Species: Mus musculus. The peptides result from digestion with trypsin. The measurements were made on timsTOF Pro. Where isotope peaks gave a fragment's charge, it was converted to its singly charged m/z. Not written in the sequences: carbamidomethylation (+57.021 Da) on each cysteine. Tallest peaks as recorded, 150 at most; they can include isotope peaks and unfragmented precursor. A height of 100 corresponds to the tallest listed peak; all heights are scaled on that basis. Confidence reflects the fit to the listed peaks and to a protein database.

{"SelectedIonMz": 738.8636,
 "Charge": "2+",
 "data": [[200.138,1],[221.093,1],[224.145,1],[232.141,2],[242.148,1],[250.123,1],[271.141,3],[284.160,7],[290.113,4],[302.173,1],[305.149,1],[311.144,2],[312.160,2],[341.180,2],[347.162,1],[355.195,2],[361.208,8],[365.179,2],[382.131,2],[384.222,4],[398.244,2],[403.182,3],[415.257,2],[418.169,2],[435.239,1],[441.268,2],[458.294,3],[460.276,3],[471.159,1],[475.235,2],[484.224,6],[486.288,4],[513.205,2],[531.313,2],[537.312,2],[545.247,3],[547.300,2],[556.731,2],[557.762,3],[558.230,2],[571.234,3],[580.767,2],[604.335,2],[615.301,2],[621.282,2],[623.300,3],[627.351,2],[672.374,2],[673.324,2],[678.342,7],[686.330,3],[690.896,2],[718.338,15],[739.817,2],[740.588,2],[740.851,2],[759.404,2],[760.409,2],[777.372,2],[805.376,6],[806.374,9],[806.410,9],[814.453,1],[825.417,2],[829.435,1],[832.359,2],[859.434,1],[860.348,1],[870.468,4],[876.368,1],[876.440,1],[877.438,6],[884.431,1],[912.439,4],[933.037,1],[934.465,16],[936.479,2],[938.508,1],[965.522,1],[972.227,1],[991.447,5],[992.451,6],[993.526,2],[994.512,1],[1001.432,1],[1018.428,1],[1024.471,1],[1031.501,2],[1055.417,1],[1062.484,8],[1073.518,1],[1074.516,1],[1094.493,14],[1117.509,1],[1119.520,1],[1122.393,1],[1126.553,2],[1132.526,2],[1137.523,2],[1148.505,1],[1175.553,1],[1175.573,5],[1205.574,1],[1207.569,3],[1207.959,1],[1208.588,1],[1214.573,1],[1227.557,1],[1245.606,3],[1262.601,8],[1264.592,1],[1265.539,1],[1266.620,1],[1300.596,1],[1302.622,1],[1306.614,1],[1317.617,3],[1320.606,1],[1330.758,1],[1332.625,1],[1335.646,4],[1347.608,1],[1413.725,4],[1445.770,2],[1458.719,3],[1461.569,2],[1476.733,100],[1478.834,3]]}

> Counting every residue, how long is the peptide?
13 residues in total.

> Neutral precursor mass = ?
1475.713 Da. Working: subtract the proton mass 1.00728 from the m/z, then multiply by 2.

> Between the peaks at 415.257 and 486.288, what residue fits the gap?
Gap 71.031: alanine (A), residue mass 71.037.

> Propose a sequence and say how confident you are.
1. ITSLAWSPHHDGR (0.90)

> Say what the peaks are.
232.141 y2; 347.162 y3; 484.224 y4; 621.282 y5; 718.338 y6; 805.376 y7; 403.182 y7++; 991.447 y8; 1062.484 y9; 1175.573 y10; 1262.601 y11; 302.173 b3; 415.257 b4; 486.288 b5; 672.374 b6; 759.404 b7; 993.526 b9; 1245.606 b11; 623.300 b11++; 1302.622 b12; 673.324 y12-H2O++; 284.160 b3-H2O; 458.294 a5; 965.522 a9; 1476.733 precursor

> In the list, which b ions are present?
b3, b4, b5, b6, b7, b9, b11 and b12.